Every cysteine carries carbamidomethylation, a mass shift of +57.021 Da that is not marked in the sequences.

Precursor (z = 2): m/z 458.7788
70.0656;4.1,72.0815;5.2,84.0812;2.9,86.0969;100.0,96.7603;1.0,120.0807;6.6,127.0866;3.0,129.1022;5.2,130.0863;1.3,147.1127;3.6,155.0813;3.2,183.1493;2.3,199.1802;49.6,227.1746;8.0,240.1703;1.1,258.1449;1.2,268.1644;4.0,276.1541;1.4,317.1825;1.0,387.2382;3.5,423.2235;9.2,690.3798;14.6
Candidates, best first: {"LIGPIFEK": "near certain, 99%"}
Chemical formula: C45H73N9O11
Theoretical neutral mass: 915.5430 Da
Intensity explained: 94%
Protein match: Thioredoxin (TRIADDRAFT_64378, B3SC05)
Location: 37-44
Order taken from the database: P4-I5
Assignments: 70.07: immonium P, 84.08: immonium K-NH3, 86.10: immonium L/I, 120.08: immonium F, 127.09: internal-GP-CO, 129.10: y1-H2O, 130.09: y1-NH3, 147.11: y1, 155.08: internal-GP, 199.18: a2, 227.17: b2, 258.14: y2-H2O, 268.16: internal-IGP, 276.15: y2, 317.18: y5++, 423.22: y3, 690.38: y6

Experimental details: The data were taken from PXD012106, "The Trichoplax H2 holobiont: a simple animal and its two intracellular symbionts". Species of origin: Trichoplax sp. H2. Proteolysis was carried out with trypsin. Fragmentation: HCD; instrument: Q Exactive.